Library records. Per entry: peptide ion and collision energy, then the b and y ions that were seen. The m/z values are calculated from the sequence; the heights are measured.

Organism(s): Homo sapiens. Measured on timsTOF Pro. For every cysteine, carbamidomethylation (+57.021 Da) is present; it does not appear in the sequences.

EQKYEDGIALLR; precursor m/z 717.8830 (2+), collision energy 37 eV
401.287=1.000 (y3)
757.457=0.917 (y7)
472.324=0.833 (y4)
886.499=0.823 (y8)
642.430=0.667 (y6)
793.336=0.635 (b6)
678.309=0.552 (b5)
288.203=0.521 (y2)
1049.563=0.219 (y9)

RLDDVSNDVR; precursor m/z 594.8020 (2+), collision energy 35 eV
915.417=1.000 (b8)
385.219=0.986 (b3)
689.358=0.889 (y6)
919.412=0.861 (y8)
1032.496=0.833 (y9)
804.385=0.819 (y7)
274.187=0.764 (y2)
500.246=0.556 (b4)

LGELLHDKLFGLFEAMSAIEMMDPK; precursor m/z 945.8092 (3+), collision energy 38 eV
987.014=1.000 (b18^2)
842.459=0.979 (b15^2)
1152.510=0.763 (y10)
906.504=0.619 (b8)
750.316=0.577 (y6)
1021.469=0.577 (y9)
1223.547=0.577 (y11)
1223.678=0.186 (b11)

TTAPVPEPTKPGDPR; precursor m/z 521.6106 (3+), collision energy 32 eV
596.820=1.000 (y11^2)
272.172=0.934 (y2)
1093.564=0.503 (y10)
541.273=0.338 (y5)
867.468=0.298 (y8)
669.368=0.292 (y6)
770.416=0.252 (y7)
434.238=0.152 (y8^2)

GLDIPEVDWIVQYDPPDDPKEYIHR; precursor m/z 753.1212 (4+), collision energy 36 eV
286.140=1.000 (b3)
683.841=1.000 (y11^2)
635.315=0.981 (y10^2)
992.992=0.857 (y16^2)
471.761=0.829 (y7^2)
1257.600=0.829 (y20^2)
724.388=0.743 (b7)
425.262=0.733 (y3)
717.368=0.733 (y5)
886.916=0.609 (y14^2)
741.355=0.571 (y12^2)
1269.622=0.543 (y10)
839.415=0.238 (b8)
942.516=0.238 (y7)
1366.675=0.086 (y11)

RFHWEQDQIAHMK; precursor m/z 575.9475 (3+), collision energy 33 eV
378.682=1.000 (b5^2)
564.255=0.936 (b8^2)
441.236=0.844 (b3)
627.315=0.789 (b4)
756.358=0.789 (b5)
656.315=0.780 (b10^2)
999.443=0.771 (b7)
970.477=0.688 (y8)
884.416=0.661 (b6)
415.212=0.578 (y3)
599.333=0.449 (y5)
727.392=0.449 (y6)
1099.520=0.367 (y9)
500.225=0.211 (b7^2)

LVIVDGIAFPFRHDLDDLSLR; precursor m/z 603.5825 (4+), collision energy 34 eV
693.860=1.000 (y11^2)
851.439=0.771 (y14^2)
994.005=0.748 (y17^2)
742.386=0.702 (y12^2)
815.920=0.649 (y13^2)
488.319=0.634 (y4)
907.981=0.611 (y15^2)
425.312=0.580 (b4)
1043.539=0.504 (y18^2)
831.457=0.481 (y7)
1386.712=0.427 (y11)
936.492=0.420 (y16^2)
603.346=0.397 (y5)
1083.543=0.359 (y9)

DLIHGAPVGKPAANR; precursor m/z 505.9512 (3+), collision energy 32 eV
528.289=1.000 (y5)
455.267=0.436 (y9^2)
700.910=0.341 (y14^2)
360.199=0.331 (y3)
803.441=0.285 (b8)
479.261=0.275 (b4)
713.405=0.266 (y7)
988.557=0.262 (b10)
431.236=0.223 (y4)
1037.585=0.207 (y11)
607.320=0.177 (b6)
656.384=0.171 (y6)
812.474=0.161 (y8)
536.283=0.157 (b5)
704.373=0.138 (b7)
909.526=0.102 (y9)

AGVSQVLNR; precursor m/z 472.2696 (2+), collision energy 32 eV
716.405=1.000 (y6)
501.314=0.860 (y4)
629.373=0.713 (y5)
815.473=0.698 (y7)
872.495=0.659 (y8)
315.166=0.612 (b4)
228.134=0.465 (b3)
402.246=0.326 (y3)

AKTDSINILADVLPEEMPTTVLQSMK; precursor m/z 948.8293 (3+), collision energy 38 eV
606.328=1.000 (y5)
571.806=0.847 (b11^2)
745.865=0.753 (y13^2)
1004.544=0.729 (y9)
730.373=0.624 (b7)
478.774=0.612 (b9^2)
1354.758=0.553 (b13)
616.330=0.471 (b6)
1135.585=0.118 (y10)